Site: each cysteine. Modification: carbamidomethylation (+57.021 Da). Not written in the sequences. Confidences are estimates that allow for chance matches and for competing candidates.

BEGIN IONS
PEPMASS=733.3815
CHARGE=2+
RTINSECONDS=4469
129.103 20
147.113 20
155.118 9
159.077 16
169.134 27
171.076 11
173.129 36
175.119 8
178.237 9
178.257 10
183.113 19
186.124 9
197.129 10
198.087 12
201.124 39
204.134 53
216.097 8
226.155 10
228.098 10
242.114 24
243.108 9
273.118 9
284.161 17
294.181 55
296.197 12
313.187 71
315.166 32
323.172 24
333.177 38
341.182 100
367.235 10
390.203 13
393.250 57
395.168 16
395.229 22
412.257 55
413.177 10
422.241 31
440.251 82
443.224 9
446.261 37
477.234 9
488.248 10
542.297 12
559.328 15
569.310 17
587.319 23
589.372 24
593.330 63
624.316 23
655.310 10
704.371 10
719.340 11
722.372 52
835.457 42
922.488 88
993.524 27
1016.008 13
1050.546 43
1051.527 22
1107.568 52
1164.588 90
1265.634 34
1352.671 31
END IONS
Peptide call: ISTGGGASLEFLEGK (0.99)
Elemental formula: C64H104N16O23 | Theoretical neutral mass: 1464.7460 Da | Error: +1.7 ppm | Bonds covered: 14 of 14 | Peptide ends: one end was not made by the enzyme
Assignments:
| m/z | ion |
|---|---|
| 341.182 | b4-H2O |
| 1164.588 | y12 |
| 922.488 | y8 |
| 593.330 | y5 |
| 204.134 | y2 |
| 722.372 | y6 |
| 1107.568 | y11 |
| 1050.546 | y10 |
| 835.457 | y7 |
| 201.124 | b2 |
| 333.177 | y3 |
| 446.261 | y4 |
| 173.129 | a2 |
| 1265.634 | y13 |
| 315.166 | y3-H2O |
| 1352.671 | y14 |
| 993.524 | y9 |
| 624.316 | y13-H2O^2 |
| 129.103 | y1-H2O |
| 147.113 | y1 |
| 183.113 | b2-H2O |
| 284.161 | b3-H2O |
| 159.077 | internal TG |
| 390.203 | internal LEF |
| 198.087 | internal TGG-H2O |
| 273.118 | internal TGGG |
| 243.108 | internal GGGA |
| 477.234 | internal SLEF |
| 186.124 | y2-H2O |
| 216.097 | internal TGG |

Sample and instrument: Biological source: Moorella thermoacetica ATCC 39073. Recorded for this sample: strain: ATCC 39073. The peptides result from digestion with trypsin. Run on Orbitrap Fusion Lumos, fragmented with HCD.